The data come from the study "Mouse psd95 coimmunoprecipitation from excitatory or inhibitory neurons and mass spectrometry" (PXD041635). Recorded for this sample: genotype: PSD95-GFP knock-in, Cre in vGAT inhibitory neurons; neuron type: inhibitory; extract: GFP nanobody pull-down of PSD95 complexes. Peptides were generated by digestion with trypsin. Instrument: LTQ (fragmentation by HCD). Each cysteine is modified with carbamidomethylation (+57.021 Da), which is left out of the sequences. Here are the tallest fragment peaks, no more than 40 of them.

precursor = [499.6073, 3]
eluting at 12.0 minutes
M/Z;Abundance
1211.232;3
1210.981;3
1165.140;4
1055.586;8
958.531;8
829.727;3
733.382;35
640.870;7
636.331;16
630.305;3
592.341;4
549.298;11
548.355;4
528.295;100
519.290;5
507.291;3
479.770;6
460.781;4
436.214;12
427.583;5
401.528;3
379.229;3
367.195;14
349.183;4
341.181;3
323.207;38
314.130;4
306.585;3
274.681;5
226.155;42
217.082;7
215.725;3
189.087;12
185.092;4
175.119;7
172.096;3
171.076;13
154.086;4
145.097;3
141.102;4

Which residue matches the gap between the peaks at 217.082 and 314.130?
The gap is 97.048, which matches proline (P), residue mass 97.053.

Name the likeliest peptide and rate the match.
TDPKPPKPSLSSSR
Match confidence: 99%
Next best: -

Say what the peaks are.
y1 +R: 175.119
y3 +SS: 349.183
y4 +S: 436.214
y5 +L: 549.298
y7 +PS: 733.382
y7++: 367.195
y9 +PK: 958.531
y9++: 479.770
y10 +P: 1055.586
y10++: 528.295
y11++ +K: 592.341
y12++ +P: 640.870
y12+++: 427.583
b2 +TD: 217.082
b3 +P: 314.130
b6 +KPP: 636.331
y10-H2O++: 519.290
a2: 189.087
internal PS: 185.092
internal PK: 226.155
internal PKP: 323.207
internal DPK: 341.181
internal PPKPS: 507.291
internal PKPPK: 548.355